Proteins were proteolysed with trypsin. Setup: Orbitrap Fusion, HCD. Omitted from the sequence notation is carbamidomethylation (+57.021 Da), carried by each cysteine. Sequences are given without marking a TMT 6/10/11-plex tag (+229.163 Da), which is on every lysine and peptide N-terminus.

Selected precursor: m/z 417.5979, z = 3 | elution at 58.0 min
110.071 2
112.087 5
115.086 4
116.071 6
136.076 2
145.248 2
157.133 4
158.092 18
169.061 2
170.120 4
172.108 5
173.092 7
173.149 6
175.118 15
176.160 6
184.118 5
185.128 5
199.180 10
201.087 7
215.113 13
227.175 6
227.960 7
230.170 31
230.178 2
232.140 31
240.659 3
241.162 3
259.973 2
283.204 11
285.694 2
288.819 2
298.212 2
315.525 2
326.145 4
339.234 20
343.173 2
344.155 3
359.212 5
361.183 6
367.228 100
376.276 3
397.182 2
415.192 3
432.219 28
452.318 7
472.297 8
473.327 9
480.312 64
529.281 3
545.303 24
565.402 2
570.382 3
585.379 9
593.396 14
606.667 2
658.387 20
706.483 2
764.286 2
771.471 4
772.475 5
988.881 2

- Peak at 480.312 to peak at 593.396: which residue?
  The distance between the peaks is 113.084, which fits the residue mass of leucine or isoleucine (L/I), 113.084.

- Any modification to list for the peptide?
  Modifications to report: none.

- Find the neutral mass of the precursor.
  Take the m/z, subtract 1.00728, multiply what remains by 3, and you get 1249.772 Da.

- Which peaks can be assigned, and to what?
  175.118 is y1 +R | 232.140 is y2 +G | 361.183 is y3 +E | 432.219 is y4 +A | 545.303 is y5 +L | 658.387 is y6 +L | 771.471 is y7 +I | 367.228 is b1 +H | 184.118 is b1++ | 480.312 is b2 +I | 240.659 is b2++ | 593.396 is b3 +I | 706.483 is b4 +L | 158.092 is y1-NH3 | 215.113 is y2-NH3 | 343.173 is y3-H2O | 344.155 is y3-NH3 | 415.192 is y4-NH3 | 339.234 is a1 | 452.318 is a2 | 565.402 is a3 | 157.133 is internal LA-CO | 173.092 is internal AE-CO | 185.128 is internal LA | 199.180 is internal II-CO | 201.087 is internal AE | 227.175 is internal II | 298.212 is internal LLA | 110.071 is immonium H | 112.087 is immonium R-NH3 | 230.170 is whole tag

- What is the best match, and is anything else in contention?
  HIILLAEGR
Estimated confidence: confident
Close rivals: n/a

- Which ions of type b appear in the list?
  b1, b2, b3 and b4.